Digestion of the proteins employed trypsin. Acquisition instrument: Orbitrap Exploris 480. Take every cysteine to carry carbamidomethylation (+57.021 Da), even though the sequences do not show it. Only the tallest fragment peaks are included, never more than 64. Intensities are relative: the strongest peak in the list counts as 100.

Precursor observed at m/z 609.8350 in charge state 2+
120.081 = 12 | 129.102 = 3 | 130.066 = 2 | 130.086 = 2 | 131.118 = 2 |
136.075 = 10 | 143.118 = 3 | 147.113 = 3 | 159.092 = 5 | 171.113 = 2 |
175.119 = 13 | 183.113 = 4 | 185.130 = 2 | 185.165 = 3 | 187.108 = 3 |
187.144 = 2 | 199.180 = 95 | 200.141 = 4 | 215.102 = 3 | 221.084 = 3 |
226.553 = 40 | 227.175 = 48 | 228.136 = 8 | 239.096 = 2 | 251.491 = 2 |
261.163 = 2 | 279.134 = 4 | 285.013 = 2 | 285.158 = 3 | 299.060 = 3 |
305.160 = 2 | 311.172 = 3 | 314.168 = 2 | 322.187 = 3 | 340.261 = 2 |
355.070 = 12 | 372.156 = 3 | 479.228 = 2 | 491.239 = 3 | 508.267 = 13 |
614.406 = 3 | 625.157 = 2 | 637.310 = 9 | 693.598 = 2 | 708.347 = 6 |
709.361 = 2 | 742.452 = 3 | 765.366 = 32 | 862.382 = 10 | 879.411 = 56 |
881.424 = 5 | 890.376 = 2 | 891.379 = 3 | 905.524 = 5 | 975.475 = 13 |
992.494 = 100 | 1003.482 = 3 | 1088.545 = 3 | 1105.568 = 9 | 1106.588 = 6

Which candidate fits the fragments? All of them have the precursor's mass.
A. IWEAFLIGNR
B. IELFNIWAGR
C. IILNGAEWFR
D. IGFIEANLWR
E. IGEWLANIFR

Candidate C.

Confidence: 0.99
Fragment matches: {"175.119": "y1", "322.187": "y2", "508.267": "y3", "637.310": "y4", "708.347": "y5", "765.366": "y6", "879.411": "y7", "992.494": "y8", "227.175": "b2", "340.261": "b3", "305.160": "y2-NH3", "491.239": "y3-NH3", "862.382": "y7-NH3", "975.475": "y8-NH3", "1088.545": "y9-NH3", "199.180": "a2", "200.141": "int. LN-CO", "228.136": "int. LN", "285.158": "int. LNG", "120.081": "imm. F", "159.092": "imm. W"}